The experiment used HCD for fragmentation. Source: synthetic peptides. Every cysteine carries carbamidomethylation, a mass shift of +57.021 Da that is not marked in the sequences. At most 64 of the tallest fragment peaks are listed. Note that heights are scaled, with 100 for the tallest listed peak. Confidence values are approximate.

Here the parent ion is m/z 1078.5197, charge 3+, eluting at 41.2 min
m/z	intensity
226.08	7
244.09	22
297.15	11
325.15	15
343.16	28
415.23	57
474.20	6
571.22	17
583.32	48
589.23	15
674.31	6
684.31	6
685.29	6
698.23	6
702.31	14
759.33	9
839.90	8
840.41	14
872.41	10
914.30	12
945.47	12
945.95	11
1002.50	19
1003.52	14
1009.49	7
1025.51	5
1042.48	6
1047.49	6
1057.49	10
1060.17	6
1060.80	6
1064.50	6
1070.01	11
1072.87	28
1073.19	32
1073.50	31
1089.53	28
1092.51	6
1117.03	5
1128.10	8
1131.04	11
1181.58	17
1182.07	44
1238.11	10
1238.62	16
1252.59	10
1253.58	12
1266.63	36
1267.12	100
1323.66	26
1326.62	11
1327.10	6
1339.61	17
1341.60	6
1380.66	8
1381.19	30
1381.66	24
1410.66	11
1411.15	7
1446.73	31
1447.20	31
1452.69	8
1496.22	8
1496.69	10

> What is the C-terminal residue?
Lysine, symbol K.

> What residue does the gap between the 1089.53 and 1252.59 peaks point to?
Taking the difference yields 163.06, in agreement with tyrosine (Y), residue mass 163.06.

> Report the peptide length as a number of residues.
Peptide length = 30 residues.

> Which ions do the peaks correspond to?
415.23 y4, 583.32 y6, 945.47 y9, 1002.50 y10, 1089.53 y11, 1252.59 y12, 1339.61 y13, 1452.69 y14, 839.90 y16++, 1009.49 y19++, 1131.04 y21++, 1181.58 y22++, 1238.11 y23++, 1266.63 y24++, 1380.66 y26++, 244.09 b2, 343.16 b3, 474.20 b4, 589.23 b5, 702.31 b6, 759.33 b7, 872.41 b8, 226.08 b2-H2O, 325.15 b3-H2O, 571.22 b5-H2O, 684.31 b6-H2O, 685.29 b6-NH3, 1326.62 b12-H2O, 1064.50 b19-NH3++, 1253.58 b23-NH3++, 297.15 int. QPA, 840.41 y16++ iso1, 1238.62 y23++ iso1, 1267.12 y24++ iso1

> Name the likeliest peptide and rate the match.
ENVMDIGLTNEKPNPELSYSGSFQPAPGNK
Match confidence: 0.99
Not ruled out: none found

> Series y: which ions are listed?
y4, y6, y9, y10, y11, y12, y13, y14, y16, y19, y21, y22, y23, y24 and y26.

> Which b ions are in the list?
b2, b3, b4, b5, b6, b7 and b8.

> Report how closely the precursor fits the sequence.
The expected m/z is 1078.5188, making the error +0.8 ppm.

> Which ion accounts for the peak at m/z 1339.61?
Peak m/z 1339.61 -> y13: the last 13 residues (SYSGSFQPAPGNK), charge 1+.